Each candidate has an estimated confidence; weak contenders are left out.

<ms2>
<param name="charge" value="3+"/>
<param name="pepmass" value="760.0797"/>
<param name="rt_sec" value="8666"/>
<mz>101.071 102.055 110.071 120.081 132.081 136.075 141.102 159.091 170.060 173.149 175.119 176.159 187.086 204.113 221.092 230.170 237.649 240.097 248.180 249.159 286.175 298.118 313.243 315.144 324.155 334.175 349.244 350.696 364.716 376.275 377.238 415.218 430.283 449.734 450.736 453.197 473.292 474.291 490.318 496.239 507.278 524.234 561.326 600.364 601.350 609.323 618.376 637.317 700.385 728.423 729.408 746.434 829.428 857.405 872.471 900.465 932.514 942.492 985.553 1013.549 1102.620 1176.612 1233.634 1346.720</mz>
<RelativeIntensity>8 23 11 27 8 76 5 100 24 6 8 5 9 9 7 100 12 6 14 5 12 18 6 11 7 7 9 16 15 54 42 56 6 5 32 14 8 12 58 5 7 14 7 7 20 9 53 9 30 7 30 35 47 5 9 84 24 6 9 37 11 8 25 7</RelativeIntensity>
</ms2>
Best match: (tmt)-FPPEEALYGLWQQNK(tmt)
Probability: 0.99
Mods: a TMT 6/10/11-plex tag on the N-terminus and a TMT 6/10/11-plex tag on K15
Elemental formula: C102[13C]8H162N22[15N]2O28
Calculated monoisotopic mass: 2277.2199 Da
From protein: Carboxypeptidase Z (Cpz, Q8R4V4)
Protein's organism: Mus musculus
Observed mass: 2277.217 Da
Order not fixed by the main ion series: P3-E4
Annotated peaks:
| m/z | ion |
|---|---|
| 376.275 | y_1+ |
| 490.318 | y_2+ |
| 618.376 | y_3+ |
| 746.434 | y_4+ |
| 932.514 | y_5+ |
| 1102.620 | y_7+ |
| 377.238 | b_1+ |
| 474.291 | b_2+ |
| 700.385 | b_4+ |
| 829.428 | b_5+ |
| 900.465 | b_6+ |
| 1013.549 | b_7+ |
| 1176.612 | b_8+ |
| 1233.634 | b_9+ |
| 1346.720 | b_10+ |
| 473.292 | y_2-NH3+ |
| 600.364 | y_3-H2O+ |
| 601.350 | y_3-NH3+ |
| 728.423 | y_4-H2O+ |
| 729.408 | y_4-NH3+ |
| 942.492 | y_14-H2O++ |
| 349.244 | a_1+ |
| 872.471 | a_6+ |
| 985.553 | a_7+ |
| 221.092 | YG internal |
| 315.144 | WQ internal |
| 324.155 | PPE internal |
| 334.175 | LYG internal |
| 453.197 | PPEE internal |
| 524.234 | PPEEA internal |
| 637.317 | PPEEAL internal |
| 101.071 | Imm-Q |
| 102.055 | Imm-E |
| 120.081 | Imm-F |
| 136.075 | Imm-Y |
| 159.091 | Imm-W |
| 230.170 | cleaved tag |

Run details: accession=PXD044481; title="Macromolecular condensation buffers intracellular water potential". Organism: Mus musculus. Sample details: material: primary lung fibroblasts; tmt channels: control, hypoosmotic, hyperosmotic, low temperature, high temperature (duplicates) mixed in one run. The protein sample was treated with trypsin for digestion. Spectra were recorded on Q Exactive using HCD fragmentation.